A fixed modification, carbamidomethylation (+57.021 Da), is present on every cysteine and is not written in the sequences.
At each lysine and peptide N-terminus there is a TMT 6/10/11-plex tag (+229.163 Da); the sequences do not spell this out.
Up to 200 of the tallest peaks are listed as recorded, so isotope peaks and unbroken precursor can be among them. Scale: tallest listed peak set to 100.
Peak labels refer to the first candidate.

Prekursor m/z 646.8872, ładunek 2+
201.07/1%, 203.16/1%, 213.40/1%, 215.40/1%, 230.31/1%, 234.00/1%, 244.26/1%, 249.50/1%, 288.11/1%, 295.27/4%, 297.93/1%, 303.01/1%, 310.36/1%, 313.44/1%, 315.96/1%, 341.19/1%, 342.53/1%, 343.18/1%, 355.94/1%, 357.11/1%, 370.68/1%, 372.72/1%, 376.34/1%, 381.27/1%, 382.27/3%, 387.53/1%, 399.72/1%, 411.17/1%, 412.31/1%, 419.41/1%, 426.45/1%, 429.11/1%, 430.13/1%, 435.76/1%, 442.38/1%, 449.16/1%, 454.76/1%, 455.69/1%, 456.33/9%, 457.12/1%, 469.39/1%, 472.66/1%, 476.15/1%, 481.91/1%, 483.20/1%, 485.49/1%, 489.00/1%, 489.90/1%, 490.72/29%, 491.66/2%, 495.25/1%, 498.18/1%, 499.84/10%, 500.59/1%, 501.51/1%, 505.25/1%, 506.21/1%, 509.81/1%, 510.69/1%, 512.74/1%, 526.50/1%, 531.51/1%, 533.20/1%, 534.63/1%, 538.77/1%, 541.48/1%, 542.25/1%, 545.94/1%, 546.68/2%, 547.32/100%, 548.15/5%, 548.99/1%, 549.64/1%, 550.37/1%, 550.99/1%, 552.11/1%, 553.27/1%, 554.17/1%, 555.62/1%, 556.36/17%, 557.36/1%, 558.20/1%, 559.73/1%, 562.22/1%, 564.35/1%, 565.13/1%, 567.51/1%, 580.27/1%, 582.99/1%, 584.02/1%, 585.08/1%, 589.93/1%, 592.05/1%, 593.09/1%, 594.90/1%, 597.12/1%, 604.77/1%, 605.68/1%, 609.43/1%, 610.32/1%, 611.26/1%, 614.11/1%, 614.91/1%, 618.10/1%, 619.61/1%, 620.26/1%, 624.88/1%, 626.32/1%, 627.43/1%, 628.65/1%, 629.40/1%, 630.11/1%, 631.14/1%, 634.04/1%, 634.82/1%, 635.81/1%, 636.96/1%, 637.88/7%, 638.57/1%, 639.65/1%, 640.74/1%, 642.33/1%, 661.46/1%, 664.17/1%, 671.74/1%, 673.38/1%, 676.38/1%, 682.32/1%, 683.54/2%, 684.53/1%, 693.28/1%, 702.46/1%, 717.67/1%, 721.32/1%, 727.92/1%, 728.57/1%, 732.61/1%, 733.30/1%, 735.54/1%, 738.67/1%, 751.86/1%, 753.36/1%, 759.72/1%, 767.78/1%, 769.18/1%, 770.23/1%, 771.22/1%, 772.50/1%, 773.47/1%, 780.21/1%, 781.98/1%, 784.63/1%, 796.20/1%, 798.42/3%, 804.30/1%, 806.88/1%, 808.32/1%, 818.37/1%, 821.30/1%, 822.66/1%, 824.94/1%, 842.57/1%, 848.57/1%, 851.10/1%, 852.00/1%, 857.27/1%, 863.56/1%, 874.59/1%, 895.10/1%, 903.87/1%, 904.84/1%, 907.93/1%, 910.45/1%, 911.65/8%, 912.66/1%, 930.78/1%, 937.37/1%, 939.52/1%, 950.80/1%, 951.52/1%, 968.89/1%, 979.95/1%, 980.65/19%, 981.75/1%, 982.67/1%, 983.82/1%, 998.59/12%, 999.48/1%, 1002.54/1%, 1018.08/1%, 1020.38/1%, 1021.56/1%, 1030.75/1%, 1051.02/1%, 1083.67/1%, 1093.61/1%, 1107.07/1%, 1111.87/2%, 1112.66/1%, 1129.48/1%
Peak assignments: y2 +LY at 295.27, y3 +S at 382.27, b5 at 798.42, b6 +L at 911.65, b7 +S at 998.59, b7-H2O at 980.65, p-H2O++ at 637.88, b6 isotope at 912.66, b7-H2O isotope at 981.75, b7 isotope at 999.48
Best hit: IVLQDLSLY (high)
Formula: C58[13C]4H102N11[15N]O17
Calculated monoisotopic mass: 1291.7590 Da
Explained intensity: 19%
Bonds covered: 3 of 8
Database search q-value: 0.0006
Species: Paratrimastix pyriformis
Observed mass: 1291.760 Da
Residues whose order the peaks leave open: I1-D5, L8-Y9

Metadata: The specimen is from Paratrimastix pyriformis. Recorded for this sample: material: cells; tmt channels: differential centrifugation subcellular fractions (LOPIT). Enzymatic digestion was performed using trypsin. Data were collected with CID fragmentation on Orbitrap Fusion. Fragment m/z values are accurate only to about 0.5.